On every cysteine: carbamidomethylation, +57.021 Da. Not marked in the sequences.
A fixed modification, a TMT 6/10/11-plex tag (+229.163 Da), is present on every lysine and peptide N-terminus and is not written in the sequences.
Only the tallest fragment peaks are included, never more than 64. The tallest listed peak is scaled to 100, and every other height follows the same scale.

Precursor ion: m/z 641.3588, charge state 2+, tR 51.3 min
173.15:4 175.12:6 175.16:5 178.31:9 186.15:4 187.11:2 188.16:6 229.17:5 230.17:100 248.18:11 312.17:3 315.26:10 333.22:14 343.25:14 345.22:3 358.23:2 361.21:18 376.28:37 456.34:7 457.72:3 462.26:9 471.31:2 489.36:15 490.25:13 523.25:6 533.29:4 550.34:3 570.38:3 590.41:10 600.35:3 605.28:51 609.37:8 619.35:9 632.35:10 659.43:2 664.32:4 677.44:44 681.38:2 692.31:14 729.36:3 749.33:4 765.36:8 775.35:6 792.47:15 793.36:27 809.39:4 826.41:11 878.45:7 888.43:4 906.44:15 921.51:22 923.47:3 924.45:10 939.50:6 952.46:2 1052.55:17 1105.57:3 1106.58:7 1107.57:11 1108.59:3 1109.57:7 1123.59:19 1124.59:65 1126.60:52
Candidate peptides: {"MEDSTLK": 0.99}
Modified residues: only the fixed ones
Monoisotopic mass: 1280.7052 Da
Precursor mass error: -1.7 ppm
Bonds covered: 6 of 6
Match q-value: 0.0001
Source protein: Sulfotransferase 1 family member D1 (Sult1d1, Q3UZZ6)
Location: 284-290
Species: Mus musculus
Measured neutral mass: 1280.703 Da
Order taken from the database: none
Labelled peaks: tag ion (230.17), a1 (333.22), b1 (361.21), y1 (376.28), a2 (462.26), y2 (489.36), b2 (490.25), y3 (590.41), b3 (605.28), prec-H2O++ (632.35), y4-H2O (659.43), a4 (664.32), y4 (677.44), b4 (692.31), a5 (765.36), b5-H2O (775.35), y5 (792.47), b5 (793.36), a6 (878.45), b6-H2O (888.43), b6 (906.44), y6 (921.51)

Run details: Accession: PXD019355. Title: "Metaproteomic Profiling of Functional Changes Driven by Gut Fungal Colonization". The sample is from Mus musculus. Sample details: material: jejunal tissue. Proteolytic enzyme: trypsin. Measured on Orbitrap Fusion Lumos (HCD).